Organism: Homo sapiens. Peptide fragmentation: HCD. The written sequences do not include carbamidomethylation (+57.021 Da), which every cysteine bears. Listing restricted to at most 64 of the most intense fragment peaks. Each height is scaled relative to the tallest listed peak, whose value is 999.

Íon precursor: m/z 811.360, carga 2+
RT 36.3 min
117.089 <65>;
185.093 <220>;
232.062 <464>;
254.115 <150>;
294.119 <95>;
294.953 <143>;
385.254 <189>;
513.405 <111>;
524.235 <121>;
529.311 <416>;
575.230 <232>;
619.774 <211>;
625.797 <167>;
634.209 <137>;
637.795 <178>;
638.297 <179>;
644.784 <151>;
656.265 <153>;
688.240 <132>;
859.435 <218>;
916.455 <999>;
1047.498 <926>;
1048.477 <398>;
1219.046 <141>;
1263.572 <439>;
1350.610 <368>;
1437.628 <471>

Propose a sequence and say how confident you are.
PSSSSEMGSQDGSPLR
Confidence in the match: 0.90

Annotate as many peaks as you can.
916.455 y9
1047.498 y10
1437.628 y14
1263.572 y12
529.311 y5
1350.610 y13
575.230 b6
185.093 b2
859.435 y8
385.254 y3
254.115 b3-H2O

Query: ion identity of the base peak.
It is y9 at m/z 916.455: the last 9 residues (GSQDGSPLR), charge 1+.